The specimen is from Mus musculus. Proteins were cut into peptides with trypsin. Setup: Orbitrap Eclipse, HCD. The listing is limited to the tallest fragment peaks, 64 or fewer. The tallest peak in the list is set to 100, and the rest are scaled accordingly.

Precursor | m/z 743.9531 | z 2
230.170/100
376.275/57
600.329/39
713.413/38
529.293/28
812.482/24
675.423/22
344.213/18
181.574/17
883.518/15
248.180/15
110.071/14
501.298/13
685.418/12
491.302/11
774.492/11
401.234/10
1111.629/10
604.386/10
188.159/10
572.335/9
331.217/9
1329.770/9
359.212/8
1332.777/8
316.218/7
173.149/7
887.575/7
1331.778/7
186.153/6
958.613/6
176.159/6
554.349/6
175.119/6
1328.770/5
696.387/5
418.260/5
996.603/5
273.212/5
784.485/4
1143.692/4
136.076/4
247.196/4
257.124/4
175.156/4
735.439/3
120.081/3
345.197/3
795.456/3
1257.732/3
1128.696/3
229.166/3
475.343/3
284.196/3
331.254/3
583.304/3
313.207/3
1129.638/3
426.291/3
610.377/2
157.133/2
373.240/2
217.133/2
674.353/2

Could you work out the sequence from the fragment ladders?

Precursor at m/z 743.9531 and 2+, hence neutral mass 1485.892 Da.

Take water plus a proton (19.018) as the start and read the y series from the C-terminus:
y1 376.275: +357.257 = K(+229.16)
y2 491.302: +115.027 = D
y3 604.386: +113.084 = L/I
y4 675.423: +71.037 = A
y5 774.492: +99.069 = V
y6 887.575: +113.083 = L/I
y7 958.613: +71.038 = A
y9 1143.692: +185.079 = a gap that may be A + N, or G + Q (this step gives no order)
Difference between MH+ and the last y ion: 343.21 = N with the terminal +229.16

b-ion ladder, read starting at the N-terminus, from a single proton (1.007):
b1 344.213: +343.206 = N with the terminal +229.16
b2 401.234: +57.021 = G
b3 529.293: +128.059 = Q
b4 600.329: +71.036 = A
b5 713.413: +113.084 = L/I
b6 812.482: +99.069 = V
b7 883.518: +71.036 = A
b8 996.603: +113.085 = L/I
b9 1111.629: +115.026 = D
Interval from the last b ion to the full peptide (MH+ less H2O): 357.26 = K(+229.16)

We match the spectrum to (+229.16)-NGQALVALDK(+229.16), calculated mass 1485.892 Da. The mass differences alone cannot distinguish L from I.

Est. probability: 99%
Assignments: 230.170: intact tag; 376.275: y1; 600.329: b4; 713.413: b5; 529.293: b3; 812.482: b6; 675.423: y4; 344.213: b1; 883.518: b7; 501.298: a3; 685.418: a5; 491.302: y2; 774.492: y5; 401.234: b2; 1111.629: b9; 604.386: y3; 572.335: a4; 316.218: a1; 887.575: y6; 958.613: y7; 696.387: b5-NH3; 996.603: b8; 784.485: a6; 1143.692: y9; 257.124: int GQA; 735.439: prec-NH3++; 795.456: b6-NH3; 284.196: int ALV; 583.304: b4-NH3; 373.240: a2